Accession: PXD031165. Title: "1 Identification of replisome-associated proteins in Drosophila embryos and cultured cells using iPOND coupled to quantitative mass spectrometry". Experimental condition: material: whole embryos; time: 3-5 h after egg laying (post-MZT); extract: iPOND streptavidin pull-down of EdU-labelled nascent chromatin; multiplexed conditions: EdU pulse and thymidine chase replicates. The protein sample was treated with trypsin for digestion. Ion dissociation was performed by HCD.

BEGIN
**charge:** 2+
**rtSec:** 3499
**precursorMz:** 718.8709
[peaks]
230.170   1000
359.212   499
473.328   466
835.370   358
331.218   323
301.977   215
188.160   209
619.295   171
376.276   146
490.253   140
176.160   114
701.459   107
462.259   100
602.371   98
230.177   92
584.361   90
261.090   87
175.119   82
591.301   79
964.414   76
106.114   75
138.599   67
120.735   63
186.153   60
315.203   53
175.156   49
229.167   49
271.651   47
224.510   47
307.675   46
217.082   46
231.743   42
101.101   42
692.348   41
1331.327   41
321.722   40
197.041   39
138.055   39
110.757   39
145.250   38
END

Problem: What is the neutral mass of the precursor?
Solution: 1435.727 Da, where the mass equals 2 times (m/z − 1.00728).

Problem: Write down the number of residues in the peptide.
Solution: The peptide has 8 residues.

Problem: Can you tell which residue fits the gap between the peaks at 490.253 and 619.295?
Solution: Here the gap is 129.042, a match for glutamate (E) with its residue mass of 129.043.

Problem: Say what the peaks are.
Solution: {"230.170": "tag ion", "359.212": "b1", "473.328": "y2", "835.370": "b5", "331.218": "a1", "619.295": "b3", "376.276": "y1", "490.253": "b2", "462.259": "a2", "602.371": "y3", "584.361": "y3-18", "261.090": "internal-ME", "591.301": "a3", "964.414": "b6", "217.082": "internal-TD"}

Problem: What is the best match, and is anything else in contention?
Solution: [+229.1629]-EMETDEPK[+229.1629], 99%

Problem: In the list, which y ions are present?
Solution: y1, y2 and y3.

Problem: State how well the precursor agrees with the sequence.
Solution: A theoretical m/z of 718.8708 puts the error at +0.1 ppm.